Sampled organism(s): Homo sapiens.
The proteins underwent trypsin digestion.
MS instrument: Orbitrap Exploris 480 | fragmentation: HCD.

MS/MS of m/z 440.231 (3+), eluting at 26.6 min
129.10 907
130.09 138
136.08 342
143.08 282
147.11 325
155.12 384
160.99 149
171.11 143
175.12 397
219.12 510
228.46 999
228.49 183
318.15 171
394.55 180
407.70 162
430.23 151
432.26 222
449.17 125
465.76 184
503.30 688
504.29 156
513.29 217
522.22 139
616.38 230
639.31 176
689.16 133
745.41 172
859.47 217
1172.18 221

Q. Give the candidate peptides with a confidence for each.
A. M[Oxidation]VAAANEIAKER
Certainty: 0.99

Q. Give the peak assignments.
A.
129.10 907 ?
130.09 138 ?
136.08 342 ?
143.08 282 ?
147.11 325 ?
155.12 384 ?
160.99 149 ?
171.11 143 ?
175.12 397 y1
219.12 510 a2
228.46 999 ?
228.49 183 ?
318.15 171 b3
394.55 180 ?
407.70 162 ?
430.23 151 y7²⁺
432.26 222 y3
449.17 125 ?
465.76 184 y8²⁺
503.30 688 y4
504.29 156 ?
513.29 217 ?
522.22 139 ?
616.38 230 y5
639.31 176 b7-CH4SO
689.16 133 ?
745.41 172 y6
859.47 217 y7
1172.18 221 ?

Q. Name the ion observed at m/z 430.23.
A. The peak at m/z 430.23 is y7²⁺: the last 7 residues (NEIAKER), charge 2+.